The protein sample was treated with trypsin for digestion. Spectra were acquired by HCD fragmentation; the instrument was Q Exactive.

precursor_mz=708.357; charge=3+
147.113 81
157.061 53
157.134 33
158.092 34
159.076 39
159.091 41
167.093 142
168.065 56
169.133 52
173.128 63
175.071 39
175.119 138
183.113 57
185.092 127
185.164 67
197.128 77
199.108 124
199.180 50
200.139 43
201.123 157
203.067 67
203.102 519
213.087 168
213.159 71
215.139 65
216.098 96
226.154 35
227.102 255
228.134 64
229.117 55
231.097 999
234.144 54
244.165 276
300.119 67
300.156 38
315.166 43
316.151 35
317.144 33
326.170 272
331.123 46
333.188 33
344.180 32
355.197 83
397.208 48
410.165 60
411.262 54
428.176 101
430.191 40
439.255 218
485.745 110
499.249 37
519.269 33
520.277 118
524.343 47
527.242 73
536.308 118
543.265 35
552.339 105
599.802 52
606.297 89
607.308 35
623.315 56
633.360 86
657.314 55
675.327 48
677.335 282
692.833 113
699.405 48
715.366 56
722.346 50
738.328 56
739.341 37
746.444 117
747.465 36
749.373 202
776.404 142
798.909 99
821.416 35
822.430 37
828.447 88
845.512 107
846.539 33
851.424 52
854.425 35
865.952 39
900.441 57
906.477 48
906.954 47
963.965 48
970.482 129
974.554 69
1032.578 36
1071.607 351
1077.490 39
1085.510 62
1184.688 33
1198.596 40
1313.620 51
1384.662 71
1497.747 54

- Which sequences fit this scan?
  VPDSQVLADLDH[+57.0215]VASWASR (90%)

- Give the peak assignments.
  [(158.092, "y1-NH3"), (159.091, "immonium W"), (169.133, "a2"), (175.119, "y1"), (197.128, "b2"), (300.119, "PDS internal"), (300.156, "LAD internal"), (315.166, "SQV internal"), (331.123, "DSQ internal"), (333.188, "y3"), (428.176, "PDSQ internal"), (430.191, "DSQV internal"), (485.745, "y8²⁺"), (499.249, "a5"), (519.269, "y4"), (527.242, "b5"), (543.265, "y9²⁺"), (599.802, "y10²⁺"), (606.297, "y5"), (657.314, "y11²⁺"), (675.327, "y18³⁺"), (677.335, "y6"), (692.833, "y12²⁺"), (749.373, "y13²⁺"), (776.404, "y7"), (798.909, "y14²⁺"), (854.425, "y15-NH3²⁺"), (963.965, "y17²⁺"), (970.482, "y8"), (1085.510, "y9"), (1198.596, "y10"), (1313.620, "y11"), (1384.662, "y12"), (1497.747, "y13")]